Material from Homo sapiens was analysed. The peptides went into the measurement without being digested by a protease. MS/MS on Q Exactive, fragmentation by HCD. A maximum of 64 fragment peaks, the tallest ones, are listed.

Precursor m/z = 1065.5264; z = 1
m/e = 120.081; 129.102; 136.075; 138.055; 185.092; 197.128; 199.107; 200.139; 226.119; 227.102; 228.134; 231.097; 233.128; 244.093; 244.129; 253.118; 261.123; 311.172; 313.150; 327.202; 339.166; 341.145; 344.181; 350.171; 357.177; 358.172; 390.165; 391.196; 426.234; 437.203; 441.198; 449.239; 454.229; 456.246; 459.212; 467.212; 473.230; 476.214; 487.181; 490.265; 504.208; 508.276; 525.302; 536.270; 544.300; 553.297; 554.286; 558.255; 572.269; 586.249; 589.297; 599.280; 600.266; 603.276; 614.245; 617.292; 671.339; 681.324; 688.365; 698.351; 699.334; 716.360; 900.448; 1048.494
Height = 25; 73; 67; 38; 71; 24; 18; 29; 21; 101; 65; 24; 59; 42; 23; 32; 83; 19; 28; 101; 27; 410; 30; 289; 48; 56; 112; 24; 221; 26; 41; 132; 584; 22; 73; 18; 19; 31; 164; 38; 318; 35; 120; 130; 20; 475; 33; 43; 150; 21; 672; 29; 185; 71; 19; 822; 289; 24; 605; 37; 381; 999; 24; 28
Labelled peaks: 120.081 [immonium F], 136.075 [immonium Y], 185.092 [internal-PS], 197.128 [internal-VP], 199.107 [internal-PE-CO], 200.139 [internal-NI-CO], 227.102 [internal-PE], 228.134 [internal-NI], 233.128 [a2+], 244.093 [internal-EN], 253.118 [y2+], 261.123 [b2+], 327.202 [internal-NIV], 339.166 [internal-ENI-H2O], 341.145 [internal-PEN], 350.171 [y3+], 357.177 [internal-ENI], 390.165 [b3+], 449.239 [y4+], 454.229 [internal-PENI], 456.246 [internal-ENIV], 476.214 [a4+], 487.181 [b4-NH3+], 504.208 [b4+], 553.297 [internal-PENIV], 589.297 [a5+], 599.280 [b5-H2O+], 600.266 [b5-NH3+], 617.292 [b5+], 688.365 [a6+], 698.351 [b6-H2O+], 699.334 [b6-NH3+], 716.360 [b6+], 900.448 [b8+], 1048.494 [p-NH3+]
Rank 1: YPENIVPSF - near certain, 99%
Modifications: none
Elemental formula: C51H72N10O15
Error: +1.2 ppm
Share of listed intensity explained: 80%
From protein: TRAF-type zinc finger domain-containing protein 1 (TRAFD1, O14545)
Residues: 521-529
Taxon: Homo sapiens
Neutral mass: 1064.519 Da
Stretches of unproven order: Y1-P2